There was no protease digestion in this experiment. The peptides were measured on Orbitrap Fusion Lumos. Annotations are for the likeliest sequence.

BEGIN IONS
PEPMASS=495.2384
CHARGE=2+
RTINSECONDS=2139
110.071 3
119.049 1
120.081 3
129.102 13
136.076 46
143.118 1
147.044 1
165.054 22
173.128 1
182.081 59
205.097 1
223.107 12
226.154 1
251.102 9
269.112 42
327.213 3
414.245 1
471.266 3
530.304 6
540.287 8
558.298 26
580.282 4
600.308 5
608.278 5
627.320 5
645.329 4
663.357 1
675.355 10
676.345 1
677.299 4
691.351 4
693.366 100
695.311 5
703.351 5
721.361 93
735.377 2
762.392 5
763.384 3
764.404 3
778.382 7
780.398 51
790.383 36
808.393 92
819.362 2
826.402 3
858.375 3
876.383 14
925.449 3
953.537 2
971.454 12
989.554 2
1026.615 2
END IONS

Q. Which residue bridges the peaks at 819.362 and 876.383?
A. Measured gap 57.021 versus residue mass 57.021: a match to glycine (G).

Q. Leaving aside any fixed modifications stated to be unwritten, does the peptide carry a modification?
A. None to report.

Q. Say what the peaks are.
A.
y1+	182.081
y2+	269.112
y7+	819.362
y8+	876.383
b3+	327.213
b4+	414.245
b5+	471.266
b6+	558.298
b7+	721.361
b8+	808.393
y2-H2O+	251.102
y8-H2O+	858.375
b6-H2O+	540.287
b7-H2O+	703.351
b8-H2O+	790.383
a2+	143.118
a6+	530.304
a7+	693.366
a8+	780.398
Imm-Y	136.076

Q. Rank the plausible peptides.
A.
* LGRSGSYSY, probability 99%